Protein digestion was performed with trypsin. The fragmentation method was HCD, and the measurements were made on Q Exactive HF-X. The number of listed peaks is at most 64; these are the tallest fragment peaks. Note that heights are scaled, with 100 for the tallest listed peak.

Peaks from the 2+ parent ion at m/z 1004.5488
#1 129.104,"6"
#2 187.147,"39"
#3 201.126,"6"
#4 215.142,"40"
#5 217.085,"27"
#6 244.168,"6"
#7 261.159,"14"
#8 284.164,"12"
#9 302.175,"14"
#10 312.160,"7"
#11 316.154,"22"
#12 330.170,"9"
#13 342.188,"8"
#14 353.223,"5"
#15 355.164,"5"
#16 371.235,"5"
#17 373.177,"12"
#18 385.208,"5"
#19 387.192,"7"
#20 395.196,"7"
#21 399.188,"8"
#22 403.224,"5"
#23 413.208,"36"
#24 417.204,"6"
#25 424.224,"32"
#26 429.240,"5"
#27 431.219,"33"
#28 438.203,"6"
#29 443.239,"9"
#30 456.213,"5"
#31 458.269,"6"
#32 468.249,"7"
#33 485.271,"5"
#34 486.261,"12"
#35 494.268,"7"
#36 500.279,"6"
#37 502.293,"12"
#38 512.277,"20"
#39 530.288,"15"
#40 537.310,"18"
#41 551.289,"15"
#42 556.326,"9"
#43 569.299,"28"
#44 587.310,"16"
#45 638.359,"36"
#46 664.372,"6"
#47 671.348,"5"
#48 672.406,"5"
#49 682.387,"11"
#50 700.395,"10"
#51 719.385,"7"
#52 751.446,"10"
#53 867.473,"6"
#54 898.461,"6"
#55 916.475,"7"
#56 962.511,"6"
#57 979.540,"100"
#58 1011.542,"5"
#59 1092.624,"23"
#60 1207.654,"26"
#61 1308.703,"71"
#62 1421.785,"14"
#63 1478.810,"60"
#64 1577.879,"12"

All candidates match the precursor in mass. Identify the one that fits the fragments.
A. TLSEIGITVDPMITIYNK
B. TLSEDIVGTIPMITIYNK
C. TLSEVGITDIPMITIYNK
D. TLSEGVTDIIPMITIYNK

TLSEVGITDIPMITIYNK, option C. For the b and y ions, the match counts are 10 for A, 12 for B, 19 for C and 14 for D.

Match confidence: 0.99
Assignments: y1-H2O 129.104; a2 187.147; internal LS 201.126; b2 215.142; internal SE 217.085; y2 261.159; b3-H2O 284.164; b3 302.175; internal LSE-H2O 312.160; internal SEV 316.154; internal LSE 330.170; internal IPM 342.188; internal VGIT 371.235; internal SEVG 373.177; internal GITD 387.192; a4 403.224; b4-H2O 413.208; y3 424.224; internal LSEV 429.240; b4 431.219; internal PMIT 443.239; a5 502.293; b5-H2O 512.277; b5 530.288; y4 537.310; internal PMITI 556.326; b6-H2O 569.299; b6 587.310; y5 638.359; b7-H2O 682.387; b7 700.395; internal PMITIY 719.385; y6 751.446; b9-H2O 898.461; b9 916.475; y8-NH3 962.511; y8 979.540; b10-H2O 1011.542; y9 1092.624; y10 1207.654; y11 1308.703; y12 1421.785; y13 1478.810; y14 1577.879